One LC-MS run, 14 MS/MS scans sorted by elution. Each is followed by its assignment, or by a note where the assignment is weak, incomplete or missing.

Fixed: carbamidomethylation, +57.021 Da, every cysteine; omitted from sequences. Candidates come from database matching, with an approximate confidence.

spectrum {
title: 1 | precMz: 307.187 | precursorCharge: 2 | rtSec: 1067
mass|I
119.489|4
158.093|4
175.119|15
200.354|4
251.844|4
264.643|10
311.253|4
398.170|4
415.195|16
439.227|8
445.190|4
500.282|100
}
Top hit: IAPGAGK (tentative)
Assignments: 500.282 y6+

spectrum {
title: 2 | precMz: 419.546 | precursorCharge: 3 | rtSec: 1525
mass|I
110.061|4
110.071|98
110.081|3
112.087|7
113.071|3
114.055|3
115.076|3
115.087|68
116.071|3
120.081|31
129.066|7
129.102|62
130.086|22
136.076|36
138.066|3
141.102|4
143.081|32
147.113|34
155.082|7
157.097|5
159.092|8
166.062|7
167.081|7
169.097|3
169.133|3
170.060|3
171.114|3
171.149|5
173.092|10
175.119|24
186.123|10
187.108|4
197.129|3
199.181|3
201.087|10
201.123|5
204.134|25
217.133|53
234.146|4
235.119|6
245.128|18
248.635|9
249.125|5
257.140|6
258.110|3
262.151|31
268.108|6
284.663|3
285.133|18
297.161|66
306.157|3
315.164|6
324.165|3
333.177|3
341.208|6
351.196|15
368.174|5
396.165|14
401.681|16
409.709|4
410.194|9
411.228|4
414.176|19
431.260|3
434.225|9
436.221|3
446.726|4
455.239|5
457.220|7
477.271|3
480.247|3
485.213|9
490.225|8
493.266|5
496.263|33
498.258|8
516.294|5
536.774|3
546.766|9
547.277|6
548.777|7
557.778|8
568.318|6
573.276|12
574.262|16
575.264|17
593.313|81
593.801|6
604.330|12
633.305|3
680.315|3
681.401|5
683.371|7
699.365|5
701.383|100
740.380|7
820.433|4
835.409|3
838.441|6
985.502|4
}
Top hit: AAEFHPGLTEGK (confident)
Assignments: 110.071 H immonium, 115.087 a2+, 120.081 F immonium, 129.102 y1-H2O+, 130.086 y1-NH3+, 143.081 b2+, 147.113 y1+, 186.123 y2-H2O+, 187.108 y2-NH3+, 204.134 y2+, 315.164 y3-H2O+, 333.177 y3+, 351.196 y7++, 396.165 EFH-H2O internal, 414.176 EFH internal, 434.225 y4+, 485.213 AEFH internal, 498.258 PGLTE internal, 548.777 y10-H2O++, 557.778 y10++, 604.330 y6+, 683.371 y7-H2O+, 701.383 y7+, 820.433 y8-H2O+, 838.441 y8+, 985.502 y9+

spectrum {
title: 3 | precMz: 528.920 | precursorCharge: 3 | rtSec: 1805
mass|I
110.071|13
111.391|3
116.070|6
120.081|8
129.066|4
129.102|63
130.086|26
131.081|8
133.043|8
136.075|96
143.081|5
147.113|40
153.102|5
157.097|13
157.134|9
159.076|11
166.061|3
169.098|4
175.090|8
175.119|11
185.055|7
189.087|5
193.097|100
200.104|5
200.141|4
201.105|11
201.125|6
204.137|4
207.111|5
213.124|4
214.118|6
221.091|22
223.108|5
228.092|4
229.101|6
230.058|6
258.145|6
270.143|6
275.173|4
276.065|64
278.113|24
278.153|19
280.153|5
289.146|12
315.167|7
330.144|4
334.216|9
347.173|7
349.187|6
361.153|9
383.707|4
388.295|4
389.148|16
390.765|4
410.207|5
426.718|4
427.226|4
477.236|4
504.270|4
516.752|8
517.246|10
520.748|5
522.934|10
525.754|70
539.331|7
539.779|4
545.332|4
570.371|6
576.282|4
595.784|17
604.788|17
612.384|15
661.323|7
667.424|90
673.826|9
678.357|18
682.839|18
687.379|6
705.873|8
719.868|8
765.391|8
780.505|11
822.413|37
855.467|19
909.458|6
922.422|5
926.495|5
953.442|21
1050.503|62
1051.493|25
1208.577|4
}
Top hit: GYGVGTPMGSPYRDK (confident)
Assignments: 129.102 y1-H2O+, 130.086 y1-NH3+, 131.081 GT-CO internal, 136.075 Y immonium, 147.113 y1+, 157.097 GV internal, 159.076 GT internal, 193.097 a2+, 201.105 PM-CO internal, 214.118 GVG internal, 221.091 b2+, 229.101 PM internal, 258.145 VGT internal, 278.113 b3+, 315.167 GVGT internal, 477.236 y8++, 516.752 y9-H2O++, 517.246 b6-H2O+, 525.754 y9++, 576.282 y10++, 595.784 y11-H2O++, 604.788 y11++, 661.323 y5-NH3+, 673.826 y13-H2O++, 678.357 y5+, 682.839 y13++, 765.391 y6+, 822.413 y7+, 953.442 y8+, 1050.503 y9+, 1208.577 y11+

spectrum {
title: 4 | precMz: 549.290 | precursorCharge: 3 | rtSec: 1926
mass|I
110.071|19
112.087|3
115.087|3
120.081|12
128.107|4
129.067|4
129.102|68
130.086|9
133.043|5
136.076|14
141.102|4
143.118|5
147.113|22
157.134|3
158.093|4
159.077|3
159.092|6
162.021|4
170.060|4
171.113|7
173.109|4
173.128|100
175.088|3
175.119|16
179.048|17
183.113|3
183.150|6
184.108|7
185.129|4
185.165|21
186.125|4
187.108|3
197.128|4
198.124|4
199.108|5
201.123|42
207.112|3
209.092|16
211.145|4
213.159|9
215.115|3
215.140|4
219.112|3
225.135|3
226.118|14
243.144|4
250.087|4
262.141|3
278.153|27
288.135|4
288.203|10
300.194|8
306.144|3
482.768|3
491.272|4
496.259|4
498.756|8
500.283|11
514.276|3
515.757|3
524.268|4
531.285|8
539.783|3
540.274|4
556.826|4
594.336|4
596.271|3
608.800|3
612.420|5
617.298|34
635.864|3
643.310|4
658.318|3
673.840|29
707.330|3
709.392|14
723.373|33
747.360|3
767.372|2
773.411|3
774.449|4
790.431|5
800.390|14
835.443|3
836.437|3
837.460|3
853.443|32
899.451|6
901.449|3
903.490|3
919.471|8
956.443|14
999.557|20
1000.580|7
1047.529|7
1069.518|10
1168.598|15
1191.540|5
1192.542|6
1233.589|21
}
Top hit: TVVIGEQEQRIDMK (confident)
Assignments: 112.087 R-NH3 immonium, 129.102 y1-H2O+, 130.086 y1-NH3+, 147.113 y1+, 173.128 a2+, 183.113 b2-H2O+, 201.123 b2+, 278.153 y2+, 300.194 b3+, 515.757 y8-NH3++, 524.268 y8++, 617.298 y10++, 673.840 y11++, 709.392 b7-H2O+, 723.373 y12++, 790.431 y6+, 901.449 y7-H2O+, 919.471 y7+, 1047.529 y8+, 1233.589 y10+

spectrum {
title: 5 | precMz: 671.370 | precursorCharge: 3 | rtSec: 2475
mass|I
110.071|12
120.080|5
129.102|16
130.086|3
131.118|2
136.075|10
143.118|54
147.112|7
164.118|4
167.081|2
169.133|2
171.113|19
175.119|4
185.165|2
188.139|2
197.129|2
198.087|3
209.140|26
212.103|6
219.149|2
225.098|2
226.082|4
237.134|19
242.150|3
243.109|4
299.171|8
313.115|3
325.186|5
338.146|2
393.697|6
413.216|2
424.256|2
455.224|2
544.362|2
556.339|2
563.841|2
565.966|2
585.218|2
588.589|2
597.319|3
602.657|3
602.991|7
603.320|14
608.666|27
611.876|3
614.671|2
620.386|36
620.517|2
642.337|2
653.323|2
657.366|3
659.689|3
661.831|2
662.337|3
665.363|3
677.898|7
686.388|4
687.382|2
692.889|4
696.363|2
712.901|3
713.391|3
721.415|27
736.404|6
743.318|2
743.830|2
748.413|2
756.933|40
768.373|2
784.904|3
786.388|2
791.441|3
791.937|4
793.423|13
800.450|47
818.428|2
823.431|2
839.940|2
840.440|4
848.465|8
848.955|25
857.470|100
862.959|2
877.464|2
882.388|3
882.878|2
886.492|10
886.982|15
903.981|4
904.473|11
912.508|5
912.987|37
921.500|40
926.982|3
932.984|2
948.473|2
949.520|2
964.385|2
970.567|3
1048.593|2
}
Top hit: GLQNSASDLRGQLQQLRK (confident)
Assignments: 129.102 y1-H2O+, 130.086 y1-NH3+, 143.118 a2+, 147.112 y1+, 171.113 b2+, 242.150 LQ internal, 243.109 QN internal, 299.171 b3+, 413.216 b4+, 563.841 y9++, 611.876 y10-NH3++, 614.671 y16+++, 620.386 y10++, 662.337 b13-NH3++, 665.363 precursor-H2O+++, 677.898 y11++, 712.901 y12-NH3++, 721.415 y12++, 748.413 y13-NH3++, 756.933 y13++, 791.441 y14-H2O++, 791.937 y14-NH3++, 800.450 y14++, 848.465 y15-H2O++, 848.955 y15-NH3++, 857.470 y15++, 912.987 y16-NH3++, 921.500 y16++

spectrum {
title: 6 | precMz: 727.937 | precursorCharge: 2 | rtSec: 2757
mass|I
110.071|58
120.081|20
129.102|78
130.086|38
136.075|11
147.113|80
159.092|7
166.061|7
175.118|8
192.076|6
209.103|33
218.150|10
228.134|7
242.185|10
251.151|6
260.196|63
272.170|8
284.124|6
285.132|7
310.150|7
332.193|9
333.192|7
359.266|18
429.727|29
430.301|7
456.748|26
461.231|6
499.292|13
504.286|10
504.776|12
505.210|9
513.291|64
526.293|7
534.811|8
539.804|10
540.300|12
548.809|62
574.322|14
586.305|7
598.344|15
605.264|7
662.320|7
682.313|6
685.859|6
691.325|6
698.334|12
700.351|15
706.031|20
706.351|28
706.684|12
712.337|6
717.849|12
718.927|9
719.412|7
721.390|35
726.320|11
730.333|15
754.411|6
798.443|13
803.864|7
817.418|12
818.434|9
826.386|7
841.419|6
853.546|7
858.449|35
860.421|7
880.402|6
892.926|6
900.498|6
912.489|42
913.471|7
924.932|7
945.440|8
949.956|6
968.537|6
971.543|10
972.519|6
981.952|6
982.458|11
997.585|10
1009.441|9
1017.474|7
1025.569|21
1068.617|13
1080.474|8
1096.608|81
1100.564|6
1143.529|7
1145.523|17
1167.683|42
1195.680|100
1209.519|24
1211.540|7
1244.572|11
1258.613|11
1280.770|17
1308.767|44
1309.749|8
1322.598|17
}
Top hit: GSSLRTPVNLAVLK (confident)
Assignments: 129.102 y1-H2O+, 130.086 y1-NH3+, 147.113 y1+, 228.134 NL internal, 242.185 y2-H2O+, 260.196 y2+, 359.266 y3+, 430.301 y4+, 456.748 b9++, 504.286 b10-H2O++, 504.776 b10-NH3++, 513.291 b10++, 539.804 b11-H2O++, 540.300 b11-NH3++, 548.809 b11++, 598.344 b12++, 718.927 precursor-H2O++, 798.443 b8+, 853.546 y8+, 912.489 b9+, 1025.569 b10+, 1068.617 a11+, 1096.608 b11+, 1167.683 a12+, 1195.680 b12+, 1280.770 a13+, 1308.767 b13+
Another precursor seems to contribute: TYRGM[+15.9949]TPGEAEIHFLENAK (3+), giving 218.150 y2+, 332.193 y3+, 574.322 y5+, 721.390 y6+, 726.320 b6+, 858.449 y7+, 880.402 b8+, 1009.441 b9+, 1080.474 b10+, 1100.564 y9+, 1209.519 b11+, 1322.598 b12+

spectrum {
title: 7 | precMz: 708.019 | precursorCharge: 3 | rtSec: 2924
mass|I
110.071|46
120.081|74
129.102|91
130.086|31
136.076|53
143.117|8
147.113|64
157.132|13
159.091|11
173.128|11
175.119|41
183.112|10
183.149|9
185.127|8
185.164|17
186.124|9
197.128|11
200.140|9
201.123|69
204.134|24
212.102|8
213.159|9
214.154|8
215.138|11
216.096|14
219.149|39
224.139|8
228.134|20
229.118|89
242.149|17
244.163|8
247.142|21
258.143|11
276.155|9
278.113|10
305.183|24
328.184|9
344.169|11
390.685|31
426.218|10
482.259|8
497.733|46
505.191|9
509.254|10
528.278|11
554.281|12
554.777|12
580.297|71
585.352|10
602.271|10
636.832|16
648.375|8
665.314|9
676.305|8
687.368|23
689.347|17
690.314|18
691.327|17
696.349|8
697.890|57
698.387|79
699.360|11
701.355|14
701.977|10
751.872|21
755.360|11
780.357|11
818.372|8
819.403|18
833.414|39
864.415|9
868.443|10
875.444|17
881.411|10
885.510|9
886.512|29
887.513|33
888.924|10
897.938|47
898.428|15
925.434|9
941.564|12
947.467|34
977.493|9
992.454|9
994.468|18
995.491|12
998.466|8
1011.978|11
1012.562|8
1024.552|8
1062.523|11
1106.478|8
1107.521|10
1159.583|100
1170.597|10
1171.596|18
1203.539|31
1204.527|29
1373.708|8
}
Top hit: VEVEYETLPGWKADTTGAR (confident)
Assignments: 136.076 Y immonium, 159.091 W immonium, 175.119 y1+, 201.123 a2+, 229.118 b2+, 328.184 b3+, 580.297 y11++, 602.271 b5-H2O+, 636.832 y12++, 687.368 y13++, 691.327 y7+, 751.872 b13++, 833.414 y15++, 888.924 y16-H2O++, 897.938 y16++, 947.467 y17++, 1011.978 y18++, 1062.523 y10+, 1159.583 y11+, 1373.708 y13+

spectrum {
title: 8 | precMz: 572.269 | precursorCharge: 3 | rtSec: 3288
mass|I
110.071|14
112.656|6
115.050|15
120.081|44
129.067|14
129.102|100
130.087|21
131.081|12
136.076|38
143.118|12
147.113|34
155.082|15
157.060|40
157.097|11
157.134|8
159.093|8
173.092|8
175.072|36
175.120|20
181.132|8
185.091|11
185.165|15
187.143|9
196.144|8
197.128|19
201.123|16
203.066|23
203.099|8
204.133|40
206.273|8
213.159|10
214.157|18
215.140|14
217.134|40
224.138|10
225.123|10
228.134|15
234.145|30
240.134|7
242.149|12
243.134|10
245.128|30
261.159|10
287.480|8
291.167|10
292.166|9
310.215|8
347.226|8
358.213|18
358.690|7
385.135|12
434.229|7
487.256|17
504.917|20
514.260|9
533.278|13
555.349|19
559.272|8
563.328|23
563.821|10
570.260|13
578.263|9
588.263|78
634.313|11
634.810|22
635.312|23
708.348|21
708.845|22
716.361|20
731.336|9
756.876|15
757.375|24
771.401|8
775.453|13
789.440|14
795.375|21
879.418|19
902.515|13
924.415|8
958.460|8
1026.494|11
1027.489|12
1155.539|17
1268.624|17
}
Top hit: SDPFLEFYKPGDDGK (confident)
Assignments: 120.081 F immonium, 129.102 y1-H2O+, 130.087 y1-NH3+, 136.076 Y immonium, 147.113 y1+, 175.072 a2+, 203.066 b2+, 204.133 y2+, 358.213 PFL internal, 385.135 PGDD internal, 487.256 PFLE internal, 504.917 y13+++, 570.260 y6-H2O+, 578.263 y10++, 588.263 y6+, 634.810 y11++, 635.312 y11++ M+1, 708.348 y12++, 708.845 y12++ M+1, 716.361 y7+, 756.876 y13++, 757.375 y13++ M+1, 879.418 y8+, 1026.494 y9+, 1027.489 y9+ M+1, 1155.539 y10+, 1268.624 y11+

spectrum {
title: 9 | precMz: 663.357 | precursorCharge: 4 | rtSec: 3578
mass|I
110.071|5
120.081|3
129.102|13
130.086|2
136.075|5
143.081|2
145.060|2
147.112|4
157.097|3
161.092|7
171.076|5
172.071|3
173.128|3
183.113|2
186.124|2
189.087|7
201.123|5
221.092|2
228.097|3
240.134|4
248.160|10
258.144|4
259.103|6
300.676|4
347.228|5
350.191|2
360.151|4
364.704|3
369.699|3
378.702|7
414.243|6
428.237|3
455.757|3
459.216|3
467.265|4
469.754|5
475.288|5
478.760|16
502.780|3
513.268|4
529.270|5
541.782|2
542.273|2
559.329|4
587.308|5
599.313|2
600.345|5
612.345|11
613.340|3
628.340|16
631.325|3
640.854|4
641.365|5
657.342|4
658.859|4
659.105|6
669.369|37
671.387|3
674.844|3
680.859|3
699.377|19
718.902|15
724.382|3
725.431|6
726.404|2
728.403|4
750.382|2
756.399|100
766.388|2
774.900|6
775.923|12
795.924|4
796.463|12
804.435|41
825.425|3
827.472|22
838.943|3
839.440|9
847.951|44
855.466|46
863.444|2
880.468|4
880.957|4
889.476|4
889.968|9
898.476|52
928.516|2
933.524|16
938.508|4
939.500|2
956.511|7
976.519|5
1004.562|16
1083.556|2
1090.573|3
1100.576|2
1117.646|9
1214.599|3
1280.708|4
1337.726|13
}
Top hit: DGRISVAGVTSGNVGYLAHAIHQVTK (confident)
Assignments: 110.071 H immonium, 129.102 y1-H2O+, 130.086 y1-NH3+, 136.075 Y immonium, 145.060 a2+, 147.112 y1+, 157.097 GV internal, 161.092 TS-CO internal, 171.076 TS-H2O internal, 172.071 GN internal, 173.128 IS-CO internal, 183.113 IS-H2O internal, 189.087 TS internal, 201.123 IS internal, 221.092 GY internal, 240.134 SVA-H2O internal, 248.160 y2+, 258.144 SVA internal, 259.103 SGN internal, 347.228 y3+, 350.191 b7++, 360.151 TSGN internal, 369.699 b8-H2O++, 378.702 b8++, 414.243 GRIS internal, 428.237 b9++, 467.265 y8++, 469.754 b10-H2O++, 475.288 y4+, 478.760 b10++, 502.780 y9++, 513.268 b11-H2O++, 529.270 b5+, 541.782 b12-H2O++, 542.273 b12-NH3++, 559.329 y10++, 599.313 y17+++, 600.345 a6+, 612.345 y5+, 628.340 b6+, 640.854 y11++, 657.342 b14++, 658.859 precursor-H2O++++, 659.105 precursor-NH3++++, 669.369 y12++, 671.387 a7+, 699.377 b7+, 718.902 y13++, 725.431 y6+, 728.403 a8+, 756.399 b8+, 775.923 y14++, 795.924 y15-NH3++, 796.463 y7+, 804.435 y15++, 827.472 a9+, 838.943 y16-H2O++, 839.440 y16-NH3++, 847.951 y16++, 855.466 b9+, 889.476 y17-H2O++, 889.968 y17-NH3++, 898.476 y17++, 928.516 a10+, 933.524 y8+, 938.508 b10-H2O+, 956.511 b10+, 976.519 y19++, 1004.562 y9+, 1100.576 b12+, 1117.646 y10+, 1214.599 b13+, 1280.708 y11+, 1337.726 y12+

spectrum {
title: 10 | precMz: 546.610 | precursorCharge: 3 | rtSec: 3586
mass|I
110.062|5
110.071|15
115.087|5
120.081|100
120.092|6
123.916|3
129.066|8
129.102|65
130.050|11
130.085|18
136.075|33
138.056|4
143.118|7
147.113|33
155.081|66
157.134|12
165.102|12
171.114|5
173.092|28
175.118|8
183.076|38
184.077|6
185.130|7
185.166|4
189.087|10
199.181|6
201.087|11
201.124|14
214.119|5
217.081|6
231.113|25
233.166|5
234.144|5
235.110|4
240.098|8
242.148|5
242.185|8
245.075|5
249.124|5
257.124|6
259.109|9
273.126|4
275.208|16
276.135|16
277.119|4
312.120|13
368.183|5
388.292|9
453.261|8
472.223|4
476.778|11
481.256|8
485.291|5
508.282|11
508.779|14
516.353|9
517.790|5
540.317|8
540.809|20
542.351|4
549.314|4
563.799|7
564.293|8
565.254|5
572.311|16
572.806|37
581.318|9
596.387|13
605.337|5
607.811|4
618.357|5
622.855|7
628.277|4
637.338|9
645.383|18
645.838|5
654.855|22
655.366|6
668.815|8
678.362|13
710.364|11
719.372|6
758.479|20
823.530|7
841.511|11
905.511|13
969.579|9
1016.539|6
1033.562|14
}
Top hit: EAEFQQM[+15.9949]LEQLKK (leaning); EAEFQQM[+15.9949]IEQLKK (doubtful)
These differ only by I and L, which have the same mass.
Assignments for the leading candidate: 120.081 F immonium, 129.102 y1-H2O+, 130.085 y1-NH3+, 147.113 y1+, 173.092 a2+, 183.076 b2-H2O+, 201.087 b2+, 242.148 QL internal, 242.185 LK internal, 249.124 EF-CO internal, 257.124 QQ internal, 259.109 EF-H2O internal, 275.208 y2+, 276.135 FQ internal, 277.119 EF internal, 312.120 b3-H2O+, 388.292 y3+, 453.261 y7++, 508.282 y8-H2O++, 508.779 y8-NH3++, 516.353 y4+, 572.311 y9-H2O++, 572.806 y9-NH3++, 581.318 y9++, 622.855 y10-CH4SO++, 645.383 y5+, 645.838 y10-H2O++, 654.855 y10++, 710.364 y11-H2O++, 719.372 y11++, 758.479 y6+, 841.511 y7-CH4SO+, 905.511 y7+, 969.579 y8-CH4SO+, 1016.539 y8-NH3+, 1033.562 y8+

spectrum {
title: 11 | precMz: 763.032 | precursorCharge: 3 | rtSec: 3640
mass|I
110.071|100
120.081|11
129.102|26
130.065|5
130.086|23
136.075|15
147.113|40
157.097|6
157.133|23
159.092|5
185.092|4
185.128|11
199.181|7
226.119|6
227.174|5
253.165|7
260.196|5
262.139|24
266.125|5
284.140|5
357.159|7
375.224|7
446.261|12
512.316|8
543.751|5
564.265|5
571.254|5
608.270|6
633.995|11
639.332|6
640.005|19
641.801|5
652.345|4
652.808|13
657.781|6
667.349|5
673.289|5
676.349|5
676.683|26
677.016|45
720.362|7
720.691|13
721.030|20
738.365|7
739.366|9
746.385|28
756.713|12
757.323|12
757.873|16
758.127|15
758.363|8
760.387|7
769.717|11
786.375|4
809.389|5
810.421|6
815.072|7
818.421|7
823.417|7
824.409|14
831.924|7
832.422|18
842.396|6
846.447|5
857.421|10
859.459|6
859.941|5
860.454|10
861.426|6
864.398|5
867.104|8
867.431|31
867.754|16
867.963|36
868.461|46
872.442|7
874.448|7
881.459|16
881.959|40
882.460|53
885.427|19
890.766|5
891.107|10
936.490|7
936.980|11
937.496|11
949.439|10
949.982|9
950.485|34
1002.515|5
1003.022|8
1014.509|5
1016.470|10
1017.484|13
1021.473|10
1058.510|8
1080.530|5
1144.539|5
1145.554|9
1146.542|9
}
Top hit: LLPMQVDGEPWM[+15.9949]QPQCTIK (fairly confident)
Assignments: 129.102 y1-H2O+, 130.086 y1-NH3+, 147.113 y1+, 159.092 W immonium, 199.181 a2+, 227.174 b2+, 260.196 y2+, 652.808 y10++, 746.385 y6+, 857.421 y7-NH3+, 874.448 y7+, 1021.473 y8+, 1080.530 b10+

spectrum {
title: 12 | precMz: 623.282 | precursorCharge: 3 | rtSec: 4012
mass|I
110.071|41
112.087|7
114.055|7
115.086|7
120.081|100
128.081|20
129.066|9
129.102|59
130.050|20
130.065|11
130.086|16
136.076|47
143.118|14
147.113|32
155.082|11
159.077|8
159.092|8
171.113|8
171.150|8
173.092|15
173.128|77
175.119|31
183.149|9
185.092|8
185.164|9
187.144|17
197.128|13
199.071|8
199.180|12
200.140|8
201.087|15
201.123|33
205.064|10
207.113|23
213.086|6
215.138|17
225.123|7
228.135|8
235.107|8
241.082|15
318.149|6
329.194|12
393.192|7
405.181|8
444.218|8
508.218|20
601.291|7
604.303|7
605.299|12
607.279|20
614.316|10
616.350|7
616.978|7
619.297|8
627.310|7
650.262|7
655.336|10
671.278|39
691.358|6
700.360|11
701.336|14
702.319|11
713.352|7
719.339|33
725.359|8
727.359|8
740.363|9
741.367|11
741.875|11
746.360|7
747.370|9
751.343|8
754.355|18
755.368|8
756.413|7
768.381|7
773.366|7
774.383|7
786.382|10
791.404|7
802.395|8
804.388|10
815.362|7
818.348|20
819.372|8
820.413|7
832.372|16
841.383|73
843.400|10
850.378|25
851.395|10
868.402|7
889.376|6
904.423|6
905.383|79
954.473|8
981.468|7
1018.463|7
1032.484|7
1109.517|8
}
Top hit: TVGM[+15.9949]LSNMISFYDM[+15.9949]AR (confident)
Assignments: 112.087 R-NH3 immonium, 120.081 F immonium, 136.076 Y immonium, 173.128 a2+, 175.119 y1+, 201.123 b2+, 318.149 GM[+15.9949]L internal, 329.194 y3-CH4SO+, 393.192 y3+, 405.181 b4+, 444.218 y4-CH4SO+, 508.218 y4+, 605.299 b6+, 607.279 y5-CH4SO+, 655.336 b7-CH4SO+, 671.278 y5+, 701.336 b7-H2O+, 702.319 b7-NH3+, 719.339 b7+, 754.355 y6-CH4SO+, 786.382 b8-CH4SO+, 818.348 y6+, 832.372 b8-H2O+, 841.383 y7-CH4SO+, 850.378 b8+, 905.383 y7+, 954.473 y8-CH4SO+, 1018.463 y8+, 1032.484 b10-H2O+

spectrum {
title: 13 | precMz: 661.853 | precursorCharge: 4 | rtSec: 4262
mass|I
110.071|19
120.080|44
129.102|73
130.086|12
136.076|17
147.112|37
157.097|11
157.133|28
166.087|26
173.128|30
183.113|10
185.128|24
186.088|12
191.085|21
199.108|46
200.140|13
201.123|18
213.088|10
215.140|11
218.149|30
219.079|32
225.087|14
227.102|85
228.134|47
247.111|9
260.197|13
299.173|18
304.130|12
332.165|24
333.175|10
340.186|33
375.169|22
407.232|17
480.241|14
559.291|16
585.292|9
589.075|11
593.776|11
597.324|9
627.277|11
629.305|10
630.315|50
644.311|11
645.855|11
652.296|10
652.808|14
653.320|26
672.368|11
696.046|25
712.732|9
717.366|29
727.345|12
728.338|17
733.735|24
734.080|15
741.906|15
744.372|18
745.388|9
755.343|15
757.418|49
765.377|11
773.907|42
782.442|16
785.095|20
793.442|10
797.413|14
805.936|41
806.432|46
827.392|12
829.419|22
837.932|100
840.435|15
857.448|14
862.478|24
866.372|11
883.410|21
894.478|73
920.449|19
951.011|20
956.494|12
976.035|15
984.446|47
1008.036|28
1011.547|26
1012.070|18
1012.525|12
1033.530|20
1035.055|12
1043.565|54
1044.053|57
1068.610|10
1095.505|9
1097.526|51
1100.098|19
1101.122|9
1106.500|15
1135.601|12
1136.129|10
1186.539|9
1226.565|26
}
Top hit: AGVM[+15.9949]ALANLLQIQRHDDYLVM[+15.9949]LK (confident)
Assignments: 110.071 H immonium, 129.102 y1-H2O+, 130.086 y1-NH3+, 136.076 Y immonium, 147.112 y1+, 200.140 a3+, 228.134 b3+, 260.197 y2+, 299.173 LAN internal, 304.130 GVM[+15.9949] internal, 332.165 M[+15.9949]AL internal, 375.169 b4+, 407.232 y3+, 559.291 b6+, 630.315 b7+, 645.855 precursor-CH4SO++++, 672.368 y16+++, 696.046 y17+++, 717.366 y11++, 727.345 b8-NH3+, 733.735 y18+++, 741.906 y12-CH4SO++, 744.372 b8+, 757.418 y19+++, 773.907 y12++, 782.442 y6+, 805.936 y13-CH4SO++, 806.432 y20+++, 829.419 y13-NH3++, 837.932 y13++, 840.435 b9-NH3+, 857.448 b9+, 862.478 y14-CH4SO++, 894.478 y14++, 951.011 y15++, 976.035 y16-CH4SO++, 1008.036 y16++, 1035.055 y17-NH3++, 1043.565 y17++, 1100.098 y18++, 1135.601 y19++

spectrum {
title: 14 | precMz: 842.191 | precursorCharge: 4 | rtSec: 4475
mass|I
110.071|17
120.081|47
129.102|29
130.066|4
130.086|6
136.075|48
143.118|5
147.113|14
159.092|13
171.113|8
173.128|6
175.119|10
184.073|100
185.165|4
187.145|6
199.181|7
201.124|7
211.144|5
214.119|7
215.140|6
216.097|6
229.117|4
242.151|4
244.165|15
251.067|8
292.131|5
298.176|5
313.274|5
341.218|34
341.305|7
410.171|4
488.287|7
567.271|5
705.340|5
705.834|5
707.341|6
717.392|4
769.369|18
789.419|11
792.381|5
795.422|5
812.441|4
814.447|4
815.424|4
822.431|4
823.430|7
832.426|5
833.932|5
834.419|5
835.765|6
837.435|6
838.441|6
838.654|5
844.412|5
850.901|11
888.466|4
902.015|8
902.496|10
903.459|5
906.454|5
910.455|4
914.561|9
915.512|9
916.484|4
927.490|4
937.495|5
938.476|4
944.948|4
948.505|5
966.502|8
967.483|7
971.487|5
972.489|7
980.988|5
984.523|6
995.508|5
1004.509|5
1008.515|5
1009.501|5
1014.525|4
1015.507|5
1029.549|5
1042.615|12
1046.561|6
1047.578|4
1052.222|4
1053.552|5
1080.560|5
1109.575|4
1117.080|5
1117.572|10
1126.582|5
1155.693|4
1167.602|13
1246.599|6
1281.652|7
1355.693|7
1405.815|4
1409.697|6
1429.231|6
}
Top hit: VAM[+15.9949]IDETRNSLYQYFLSYLQSLLLFPPK (confident)
Assignments: 120.081 F immonium, 129.102 y1-H2O+, 130.086 y1-NH3+, 136.075 Y immonium, 143.118 a2+, 147.113 y1+, 171.113 b2+, 244.165 y2+, 341.218 y3+, 488.287 y4+, 567.271 b10++, 705.340 b12++, 769.369 b13++, 850.901 b14++, 914.561 y8+, 980.988 b16++, 1015.507 b17-H2O++, 1042.615 y9+, 1155.693 y10+, 1246.599 b11+, 1405.815 y12+, 1409.697 b12+

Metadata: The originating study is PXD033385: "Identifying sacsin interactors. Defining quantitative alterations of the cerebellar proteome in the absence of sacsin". Species listed for the study: Homo sapiens and Mus musculus. Recorded for this sample: strain: C57BL/6; material: cerebellum; genotype: Sacs knockout; extract: whole tissue lysate (8 M urea); method: Orbitrap Exploris 480. The sample was digested using trypsin. Fragmented by HCD.